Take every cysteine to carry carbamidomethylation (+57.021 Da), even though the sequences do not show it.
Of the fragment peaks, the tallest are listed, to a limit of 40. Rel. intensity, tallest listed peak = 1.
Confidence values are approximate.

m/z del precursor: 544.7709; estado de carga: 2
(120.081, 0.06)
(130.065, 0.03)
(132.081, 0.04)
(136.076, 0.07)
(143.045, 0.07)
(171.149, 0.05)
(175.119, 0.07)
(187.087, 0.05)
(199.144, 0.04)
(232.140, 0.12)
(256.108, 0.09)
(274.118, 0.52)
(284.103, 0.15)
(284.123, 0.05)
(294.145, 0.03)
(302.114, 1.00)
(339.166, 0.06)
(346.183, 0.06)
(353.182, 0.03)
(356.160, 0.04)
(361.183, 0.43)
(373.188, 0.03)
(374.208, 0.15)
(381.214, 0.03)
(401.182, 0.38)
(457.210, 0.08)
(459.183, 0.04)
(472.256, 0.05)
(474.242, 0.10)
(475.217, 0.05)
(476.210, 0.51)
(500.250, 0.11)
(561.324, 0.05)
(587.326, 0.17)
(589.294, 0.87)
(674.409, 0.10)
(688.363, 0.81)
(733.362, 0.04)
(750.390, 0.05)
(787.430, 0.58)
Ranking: no peptide assigned
Neutral mass: 1087.527 Da

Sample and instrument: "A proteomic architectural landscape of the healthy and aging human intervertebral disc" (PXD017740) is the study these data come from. This sample is of Homo sapiens origin. Digestion protease: trypsin. MS2 spectra: HCD, acquired on Orbitrap Fusion Lumos.